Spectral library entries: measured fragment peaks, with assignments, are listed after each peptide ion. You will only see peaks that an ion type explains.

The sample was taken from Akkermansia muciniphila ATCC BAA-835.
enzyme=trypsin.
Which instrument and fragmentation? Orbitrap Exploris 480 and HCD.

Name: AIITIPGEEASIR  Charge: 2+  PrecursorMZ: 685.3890
ion at 102.055, 7 = E immonium
ion at 157.133, 10 = a2+
ion at 175.119, 4 = y1+
ion at 185.128, 14 = b2+
ion at 298.213, 5 = b3+
ion at 381.250, 31 = b4-H2O+
ion at 399.261, 12 = b4+
ion at 429.720, 7 = y8++
ion at 494.334, 5 = b5-H2O+
ion at 761.377, 4 = y7+
ion at 858.432, 100 = y8+
ion at 971.517, 6 = y9+
ion at 1072.564, 13 = y10+
ion at 1185.649, 4 = y11+
Confidence: high

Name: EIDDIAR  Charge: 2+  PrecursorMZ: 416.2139
ion at 102.055, 6 = a1+
ion at 112.087, 2 = R-NH3 immonium
ion at 157.134, 3 = internal IA-CO
ion at 158.092, 4 = y1-NH3+
ion at 175.119, 26 = y1+
ion at 185.128, 2 = internal IA
ion at 203.066, 3 = internal DD-CO
ion at 215.139, 38 = a2+
ion at 225.123, 12 = b2-H2O+
ion at 229.130, 7 = y2-NH3+
ion at 231.061, 6 = internal DD
ion at 246.156, 33 = y2+
ion at 340.150, 5 = b3-H2O+
ion at 344.147, 3 = internal IDD
ion at 359.240, 41 = y3+
ion at 455.178, 5 = b4-H2O+
ion at 456.258, 2 = y4-H2O+
ion at 571.282, 9 = y5-H2O+
ion at 589.293, 100 = y5+
ion at 702.380, 5 = y6+
Confidence: high

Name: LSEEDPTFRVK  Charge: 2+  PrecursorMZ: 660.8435
ion at 102.055, 5 = E immonium
ion at 129.102, 7 = y1-H2O+
ion at 130.087, 2 = y1-NH3+
ion at 147.113, 5 = y1+
ion at 173.128, 10 = a2+
ion at 183.113, 7 = b2-H2O+
ion at 189.088, 3 = internal SE-CO
ion at 199.071, 2 = internal SE-H2O
ion at 201.123, 10 = b2+
ion at 217.082, 10 = internal SE
ion at 231.098, 1 = internal EE-CO
ion at 241.081, 4 = internal EE-H2O
ion at 245.077, 2 = internal ED
ion at 246.183, 2 = y2+
ion at 259.092, 4 = internal EE
ion at 312.155, 12 = b3-H2O+
ion at 328.113, 1 = internal SEE-H2O
ion at 330.166, 4 = b3+
ion at 346.124, 6 = internal SEE
ion at 356.107, 7 = internal EED-H2O
ion at 374.121, 5 = internal EED
ion at 374.230, 11 = y6++
ion at 402.283, 3 = y3+
ion at 431.214, 1 = a4+
ion at 431.741, 4 = y7++
ion at 441.198, 1 = b4-H2O+
ion at 459.208, 3 = b4+
ion at 461.150, 8 = internal SEED
ion at 487.260, 2 = y8-H2O++
ion at 496.263, 4 = y8++
ion at 502.276, 2 = internal PTFR
ion at 532.321, 1 = y4-NH3+
ion at 549.351, 3 = y4+
ion at 551.780, 8 = y9-H2O++
ion at 556.224, 2 = b5-H2O+
ion at 560.785, 11 = y9++
ion at 574.234, 8 = b5+
ion at 587.792, 1 = b10++
ion at 595.295, 1 = y10-H2O++
ion at 595.792, 1 = y10-NH3++
ion at 604.301, 25 = y10++
ion at 650.399, 5 = y5+
ion at 651.840, 6 = precursor-H2O++
ion at 729.437, 3 = y6-H2O+
ion at 730.432, 3 = y6-NH3+
ion at 747.451, 100 = y6+
ion at 844.466, 2 = y7-H2O+
ion at 862.478, 22 = y7+
ion at 973.512, 3 = y8-H2O+
ion at 991.520, 18 = y8+
ion at 1075.501, 2 = b9+
ion at 1102.559, 3 = y9-H2O+
ion at 1103.546, 1 = y9-NH3+
ion at 1120.568, 16 = y9+
ion at 1174.578, 2 = b10+
ion at 1189.583, 2 = y10-H2O+
ion at 1190.593, 2 = y10-H2O+ 13C
ion at 1207.599, 15 = y10+
Confidence: high

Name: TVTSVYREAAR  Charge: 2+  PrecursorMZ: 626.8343
ion at 112.087, 8 = R-NH3 immonium
ion at 129.113, 7 = R immonium
ion at 136.076, 9 = Y immonium
ion at 158.093, 9 = y1-NH3+
ion at 173.128, 100 = a2+
ion at 175.119, 82 = y1+
ion at 201.124, 75 = b2+
ion at 284.161, 13 = b3-H2O+
ion at 302.171, 15 = b3+
ion at 317.192, 19 = y3+
ion at 371.193, 9 = b4-H2O+
ion at 446.234, 9 = y4+
ion at 468.750, 15 = b8++
ion at 476.247, 8 = y8++
ion at 576.302, 12 = y10++
ion at 617.833, 69 = precursor-H2O++
ion at 748.372, 30 = y6-NH3+
ion at 765.394, 7 = y6+
ion at 790.416, 18 = b7-NH3+
ion at 807.427, 8 = b7+
ion at 847.440, 14 = y7-NH3+
ion at 934.474, 27 = y8-NH3+
ion at 936.484, 33 = b8+
ion at 1007.506, 7 = b9+
ion at 1035.523, 70 = y9-NH3+
ion at 1050.555, 18 = a10+
ion at 1078.553, 31 = b10+
Confidence: high